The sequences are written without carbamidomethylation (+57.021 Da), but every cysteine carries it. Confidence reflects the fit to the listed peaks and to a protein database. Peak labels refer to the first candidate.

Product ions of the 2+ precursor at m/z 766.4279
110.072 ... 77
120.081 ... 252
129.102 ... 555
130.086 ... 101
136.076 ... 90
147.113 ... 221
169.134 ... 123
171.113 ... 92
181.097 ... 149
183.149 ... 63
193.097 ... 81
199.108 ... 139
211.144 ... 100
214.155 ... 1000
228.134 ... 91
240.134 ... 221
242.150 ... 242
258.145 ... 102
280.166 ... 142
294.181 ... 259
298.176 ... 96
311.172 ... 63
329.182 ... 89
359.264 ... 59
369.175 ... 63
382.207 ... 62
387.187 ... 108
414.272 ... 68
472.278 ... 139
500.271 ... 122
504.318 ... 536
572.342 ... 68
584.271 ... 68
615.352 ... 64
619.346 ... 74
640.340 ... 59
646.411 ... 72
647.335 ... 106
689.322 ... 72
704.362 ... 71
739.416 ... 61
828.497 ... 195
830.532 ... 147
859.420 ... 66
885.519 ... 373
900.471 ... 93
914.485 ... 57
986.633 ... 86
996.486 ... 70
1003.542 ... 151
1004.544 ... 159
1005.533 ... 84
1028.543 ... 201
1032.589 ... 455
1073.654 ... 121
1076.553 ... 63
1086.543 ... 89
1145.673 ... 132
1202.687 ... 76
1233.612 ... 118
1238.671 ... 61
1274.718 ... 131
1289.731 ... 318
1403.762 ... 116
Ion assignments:
147.113  y1 +K
294.181  y2 +F
504.318  y4 +PL
828.497  y7 +PVQ
885.519  y8 +G
1032.589  y9 +F
1145.673  y10 +I
1274.718  y11 +E
1403.762  y12 +E
258.145  b2 +KE
387.187  b3 +E
500.271  b4 +I
647.335  b5 +F
704.362  b6 +G
1028.543  b9 +PVQ
1238.671  b11 +PL
129.102  y1-H2O
130.086  y1-NH3
615.352  y5-NH3
240.134  b2-H2O
369.175  b3-H2O
472.278  a4
619.346  a5
183.149  PL-CO internal
211.144  PL internal
228.134  VQ internal
382.207  GPVQ internal
120.081  immonium F
Suggested sequence: KEEIFGPVQPLFK
ID confidence: 99%
Modifications: none | Monoisotopic mass: 1530.8446 Da | Precursor mass error: -2.2 ppm | Backbone bonds with an ion: 9 of 12 | Precursor neutral mass: 1530.841 Da

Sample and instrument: The analysed material came from Homo sapiens. Sample conditions: run type: fraction series; strain: Hep3B; material: cells; health: hepatocellular carcinoma; method: Q Exactive, data-dependent LC-MS/MS; fraction: fraction 11. Ions fragmented via HCD.